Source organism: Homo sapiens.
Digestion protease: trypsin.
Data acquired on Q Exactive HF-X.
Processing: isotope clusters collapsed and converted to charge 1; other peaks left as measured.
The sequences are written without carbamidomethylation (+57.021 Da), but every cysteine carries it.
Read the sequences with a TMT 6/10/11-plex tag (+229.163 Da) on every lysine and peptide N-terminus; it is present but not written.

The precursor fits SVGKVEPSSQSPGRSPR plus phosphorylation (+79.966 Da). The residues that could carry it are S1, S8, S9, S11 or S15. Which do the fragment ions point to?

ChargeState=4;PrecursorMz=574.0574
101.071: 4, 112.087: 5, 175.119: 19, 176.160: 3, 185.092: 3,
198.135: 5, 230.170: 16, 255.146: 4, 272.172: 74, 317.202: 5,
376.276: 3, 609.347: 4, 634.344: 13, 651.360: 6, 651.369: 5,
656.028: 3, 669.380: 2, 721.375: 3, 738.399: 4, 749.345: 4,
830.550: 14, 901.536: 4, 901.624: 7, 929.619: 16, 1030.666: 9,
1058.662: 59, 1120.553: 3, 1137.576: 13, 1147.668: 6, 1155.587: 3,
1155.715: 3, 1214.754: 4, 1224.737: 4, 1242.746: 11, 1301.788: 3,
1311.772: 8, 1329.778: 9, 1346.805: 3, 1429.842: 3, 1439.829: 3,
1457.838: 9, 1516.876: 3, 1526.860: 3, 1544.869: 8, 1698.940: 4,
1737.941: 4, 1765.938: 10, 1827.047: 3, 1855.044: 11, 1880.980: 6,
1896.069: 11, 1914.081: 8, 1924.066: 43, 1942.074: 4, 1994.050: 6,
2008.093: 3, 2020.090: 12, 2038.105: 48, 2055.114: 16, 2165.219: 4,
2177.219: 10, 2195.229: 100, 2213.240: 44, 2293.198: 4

The ion evidence from y6 at 749.345, b11 at 1544.869 and b14 at 1855.044 matches a modified S15 and not a modification on S11. Ion evidence (b9 at 1329.778, b10 at 1457.838 and b14 at 1855.044) fits S15, not S9. Fits S15, not S8: b8 at 1242.746, b9 at 1329.778 and b14 at 1855.044. Modification site S15, peptide SVGKVEPSSQSPGRS(+79.97)PR.

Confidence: confident
Peak labels:
* 101.07 = immonium Q
* 112.09 = immonium R-NH3
* 175.12 = y1
* 185.09 = PS internal
* 230.17 = intact tag
* 255.15 = y2-NH3
* 272.17 = y2
* 317.20 = b1
* 651.37 = y6-H3PO4
* 738.40 = y7-H3PO4
* 749.35 = y6
* 830.55 = b4
* 901.62 = a5
* 929.62 = b5
* 1030.67 = a6
* 1058.66 = b6
* 1137.58 = y11-H3PO4
* 1155.72 = b7
* 1214.75 = a8
* 1224.74 = b8-H2O
* 1242.75 = b8
* 1301.79 = a9
* 1311.77 = b9-H2O
* 1329.78 = b9
* 1429.84 = a10
* 1439.83 = b10-H2O
* 1457.84 = b10
* 1516.88 = a11
* 1526.86 = b11-H2O
* 1544.87 = b11
* 1698.94 = b13
* 1827.05 = a14
* 1855.04 = b14
* 1924.07 = b15-H3PO4
* 2293.20 = precursor